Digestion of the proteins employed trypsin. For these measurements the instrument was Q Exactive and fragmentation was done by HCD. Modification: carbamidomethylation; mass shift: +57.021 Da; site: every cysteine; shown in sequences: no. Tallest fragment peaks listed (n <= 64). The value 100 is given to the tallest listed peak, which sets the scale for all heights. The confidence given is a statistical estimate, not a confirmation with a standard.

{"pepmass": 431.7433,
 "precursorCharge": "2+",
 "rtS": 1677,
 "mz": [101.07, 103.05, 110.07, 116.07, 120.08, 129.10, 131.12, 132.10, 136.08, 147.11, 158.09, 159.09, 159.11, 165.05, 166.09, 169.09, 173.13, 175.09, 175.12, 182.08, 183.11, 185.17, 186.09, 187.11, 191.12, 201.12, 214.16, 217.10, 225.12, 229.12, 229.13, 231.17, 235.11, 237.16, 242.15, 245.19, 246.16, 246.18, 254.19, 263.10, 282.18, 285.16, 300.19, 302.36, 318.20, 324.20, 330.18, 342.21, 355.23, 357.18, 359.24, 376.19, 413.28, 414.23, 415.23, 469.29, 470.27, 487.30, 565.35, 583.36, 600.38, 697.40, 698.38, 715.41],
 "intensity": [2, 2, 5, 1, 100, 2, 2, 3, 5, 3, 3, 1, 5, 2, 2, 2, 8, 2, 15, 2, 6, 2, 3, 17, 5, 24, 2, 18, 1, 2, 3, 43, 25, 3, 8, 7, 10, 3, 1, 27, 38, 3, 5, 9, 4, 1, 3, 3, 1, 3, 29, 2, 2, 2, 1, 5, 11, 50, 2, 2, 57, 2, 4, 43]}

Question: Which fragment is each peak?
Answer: 175.12 -> y1, 246.16 -> y2, 359.24 -> y3, 487.30 -> y4, 600.38 -> y5, 715.41 -> y6, 263.10 -> b2, 376.19 -> b3, 158.09 -> y1-NH3, 229.13 -> y2-NH3, 342.21 -> y3-NH3, 469.29 -> y4-H2O, 470.27 -> y4-NH3, 583.36 -> y5-NH3, 697.40 -> y6-H2O, 698.38 -> y6-NH3, 235.11 -> a2, 201.12 -> internal DI-CO, 214.16 -> internal IQ-CO, 229.12 -> internal DI, 242.15 -> internal IQ, 355.23 -> internal IQL, 357.18 -> internal DIQ, 101.07 -> imm Q, 120.08 -> imm F

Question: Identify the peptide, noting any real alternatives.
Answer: FDIQLAR (confidence 0.99)

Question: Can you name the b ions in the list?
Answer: b2 and b3.